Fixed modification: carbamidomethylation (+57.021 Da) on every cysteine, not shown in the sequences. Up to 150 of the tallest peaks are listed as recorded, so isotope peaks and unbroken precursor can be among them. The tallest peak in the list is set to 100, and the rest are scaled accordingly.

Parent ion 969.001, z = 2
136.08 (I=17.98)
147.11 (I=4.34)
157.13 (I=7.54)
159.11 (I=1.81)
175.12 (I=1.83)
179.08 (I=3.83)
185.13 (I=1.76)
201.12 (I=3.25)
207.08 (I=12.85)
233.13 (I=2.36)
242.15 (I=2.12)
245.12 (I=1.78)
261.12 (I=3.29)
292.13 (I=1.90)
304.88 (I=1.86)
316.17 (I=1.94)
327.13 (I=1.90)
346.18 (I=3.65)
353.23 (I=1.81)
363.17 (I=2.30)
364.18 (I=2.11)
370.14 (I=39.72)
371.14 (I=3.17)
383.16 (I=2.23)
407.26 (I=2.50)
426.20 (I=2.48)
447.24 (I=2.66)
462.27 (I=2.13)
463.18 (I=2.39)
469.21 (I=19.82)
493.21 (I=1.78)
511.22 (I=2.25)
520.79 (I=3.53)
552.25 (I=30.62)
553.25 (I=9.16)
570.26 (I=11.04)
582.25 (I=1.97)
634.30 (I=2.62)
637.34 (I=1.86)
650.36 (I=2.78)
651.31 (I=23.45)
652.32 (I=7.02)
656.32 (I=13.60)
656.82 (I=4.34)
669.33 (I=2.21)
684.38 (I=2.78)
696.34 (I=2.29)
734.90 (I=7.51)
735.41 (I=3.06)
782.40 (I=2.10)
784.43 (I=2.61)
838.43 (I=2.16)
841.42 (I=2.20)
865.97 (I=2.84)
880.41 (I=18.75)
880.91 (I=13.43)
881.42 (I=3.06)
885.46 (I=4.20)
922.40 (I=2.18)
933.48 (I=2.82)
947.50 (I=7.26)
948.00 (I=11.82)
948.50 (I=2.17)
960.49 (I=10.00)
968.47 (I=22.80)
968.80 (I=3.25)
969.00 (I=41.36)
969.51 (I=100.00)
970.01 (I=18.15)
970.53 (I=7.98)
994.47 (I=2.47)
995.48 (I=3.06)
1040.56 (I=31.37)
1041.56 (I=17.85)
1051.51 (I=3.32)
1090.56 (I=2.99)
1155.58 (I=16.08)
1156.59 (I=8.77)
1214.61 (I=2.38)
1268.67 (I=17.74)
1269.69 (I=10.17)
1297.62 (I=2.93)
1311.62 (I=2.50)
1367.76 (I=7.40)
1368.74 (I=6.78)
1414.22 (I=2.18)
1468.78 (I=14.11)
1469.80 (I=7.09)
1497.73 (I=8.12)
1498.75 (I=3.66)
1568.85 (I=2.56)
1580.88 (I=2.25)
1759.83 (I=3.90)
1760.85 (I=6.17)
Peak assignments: 147.11 [y1 +K], 407.26 [y3 +FI], 1040.56 [y9], 520.79 [y9²⁺], 1155.58 [y10 +D], 1268.67 [y11 +I], 1367.76 [y12 +V], 684.38 [y12²⁺], 1468.78 [y13 +T], 734.90 [y13²⁺], 784.43 [y14²⁺ +V], 865.97 [y15²⁺ +Y], 207.08 [b1 +[Carbamyl]-Y], 370.14 [b2 +Y], 469.21 [b3 +V], 570.26 [b4 +T], 669.33 [b5 +V], 782.40 [b6 +I], 552.25 [b4-H2O], 651.31 [b5-H2O], 179.08 [a1], 960.49 [precursor-NH3²⁺], 969.00 [precursor²⁺], 201.12 [internal VT], 136.08 [immonium Y], 371.14 [b2 M+1], 553.25 [b4-H2O M+1], 652.32 [b5-H2O M+1], 1041.56 [y9 M+1], 1156.59 [y10 M+1]
Candidates, best first:
1. [Carbamyl]-YYVTVIDAPGHRDFIK	fairly high
Mods: carbamylation on the N-terminus; Calculated mass: 1935.9843 Da; Bond coverage: 9 of 15; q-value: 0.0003; Order not fixed by the main ion series: A8-D13, F14-I15

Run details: The sample analysed here came from Nematostella vectensis. Proteolysis: trypsin. Measured on Q Exactive (HCD).